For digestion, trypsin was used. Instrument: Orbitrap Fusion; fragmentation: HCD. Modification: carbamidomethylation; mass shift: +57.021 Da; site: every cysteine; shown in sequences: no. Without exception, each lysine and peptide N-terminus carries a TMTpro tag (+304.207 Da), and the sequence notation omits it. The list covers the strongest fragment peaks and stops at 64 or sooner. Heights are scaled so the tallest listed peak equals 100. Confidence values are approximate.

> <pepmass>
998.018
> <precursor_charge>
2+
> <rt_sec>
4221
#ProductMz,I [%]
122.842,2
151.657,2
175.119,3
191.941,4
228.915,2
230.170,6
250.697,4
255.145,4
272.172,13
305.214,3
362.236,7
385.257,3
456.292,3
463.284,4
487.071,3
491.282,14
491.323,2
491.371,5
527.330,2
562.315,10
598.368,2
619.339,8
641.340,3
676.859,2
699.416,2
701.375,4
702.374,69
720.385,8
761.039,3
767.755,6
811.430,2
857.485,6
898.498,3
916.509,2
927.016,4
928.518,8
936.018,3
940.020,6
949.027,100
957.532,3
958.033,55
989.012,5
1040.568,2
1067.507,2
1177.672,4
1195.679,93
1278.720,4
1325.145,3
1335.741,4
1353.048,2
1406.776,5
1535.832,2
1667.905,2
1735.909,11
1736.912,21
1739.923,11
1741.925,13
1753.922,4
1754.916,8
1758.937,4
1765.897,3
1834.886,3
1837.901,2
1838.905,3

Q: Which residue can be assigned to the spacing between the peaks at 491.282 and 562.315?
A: The difference is 71.033, which corresponds to alanine (A), residue mass 71.037.

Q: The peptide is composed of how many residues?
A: 18 residues.

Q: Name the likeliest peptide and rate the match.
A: GEAGT[+79.9663]PVAAGTTAAAIPR
ID confidence: 99%

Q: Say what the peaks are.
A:
| m/z | ion |
|---|---|
| 175.12 | y_1 |
| 255.15 | y_2-NH3 |
| 272.17 | y_2 |
| 305.21 | tag ion |
| 362.24 | b_1 |
| 385.26 | y_3 |
| 456.29 | y_4 |
| 463.28 | a_2 |
| 491.28 | b_2 |
| 527.33 | y_5 |
| 562.32 | b_3 |
| 598.37 | y_6 |
| 619.34 | b_4 |
| 699.42 | y_7 |
| 702.37 | b_5-H3PO4 |
| 857.49 | y_9 |
| 898.50 | b_7-H3PO4 |
| 928.52 | y_10 |
| 949.03 | precursor-H3PO4++ |
| 989.01 | precursor-H2O++ |
| 1040.57 | b_9-H3PO4 |
| 1067.51 | b_8 |
| 1177.67 | y_13-H2O |
| 1195.68 | y_13 |
| 1278.72 | y_14-H3PO4 |
| 1335.74 | y_15-H3PO4 |
| 1406.78 | y_16-H3PO4 |

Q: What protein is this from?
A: Numb-like protein (Numbl, O08919), residues 275 to 292.